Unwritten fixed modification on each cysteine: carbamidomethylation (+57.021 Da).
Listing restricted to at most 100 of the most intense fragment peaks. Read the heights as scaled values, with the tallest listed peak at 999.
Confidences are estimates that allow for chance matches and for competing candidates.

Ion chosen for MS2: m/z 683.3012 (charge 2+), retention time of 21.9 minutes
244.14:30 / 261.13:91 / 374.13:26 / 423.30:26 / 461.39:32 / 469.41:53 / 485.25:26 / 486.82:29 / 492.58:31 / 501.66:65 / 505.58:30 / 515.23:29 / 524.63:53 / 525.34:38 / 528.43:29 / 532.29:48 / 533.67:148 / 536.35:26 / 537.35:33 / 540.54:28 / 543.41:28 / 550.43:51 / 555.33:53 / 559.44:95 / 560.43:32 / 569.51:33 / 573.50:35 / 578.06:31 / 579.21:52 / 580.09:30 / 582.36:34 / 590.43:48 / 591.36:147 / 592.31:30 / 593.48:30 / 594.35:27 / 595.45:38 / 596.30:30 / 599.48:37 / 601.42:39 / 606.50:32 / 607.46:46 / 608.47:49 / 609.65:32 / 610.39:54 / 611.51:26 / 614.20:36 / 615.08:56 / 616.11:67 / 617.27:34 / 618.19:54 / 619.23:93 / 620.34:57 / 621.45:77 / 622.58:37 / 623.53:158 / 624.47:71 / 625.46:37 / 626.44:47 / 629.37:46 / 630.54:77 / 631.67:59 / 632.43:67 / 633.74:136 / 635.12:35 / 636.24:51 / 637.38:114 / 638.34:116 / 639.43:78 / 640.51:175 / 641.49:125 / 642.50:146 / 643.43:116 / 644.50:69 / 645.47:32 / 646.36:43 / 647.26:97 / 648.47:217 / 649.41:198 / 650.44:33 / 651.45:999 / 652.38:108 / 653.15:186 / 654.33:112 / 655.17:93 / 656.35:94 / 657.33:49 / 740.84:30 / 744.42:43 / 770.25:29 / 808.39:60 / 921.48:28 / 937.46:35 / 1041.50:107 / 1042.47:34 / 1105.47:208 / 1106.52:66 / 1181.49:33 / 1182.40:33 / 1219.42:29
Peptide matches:
1) ALDEEM[Oxidation]ERDNK [high]
Theoretical neutral mass: 1364.5878 Da; Precursor mass error: +0.0 ppm; Cleavages seen: 7 of 10; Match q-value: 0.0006; Taxon: Trypanosoma cruzi; Residues whose order the peaks leave open: A1-L2, M6-E7, R8-D9
Peak labels:
  261.13 y(2)
  532.29 y(4)
  808.39 y(6)
  937.46 y(7)
  533.67 y(8) 2+
  1181.49 y(9)
  591.36 y(9) 2+
  1105.47 b(9)
  1219.42 b(10)
  244.14 y(2)-NH3
  515.23 y(4)-NH3
  1106.52 b(9) isotope

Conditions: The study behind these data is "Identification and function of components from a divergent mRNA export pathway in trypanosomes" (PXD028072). The sample derives from Trypanosoma cruzi Dm28c. Proteolytic enzyme: trypsin. Instrument of acquisition: LTQ Orbitrap XL ETD. Fragment m/z values are accurate only to about 0.5.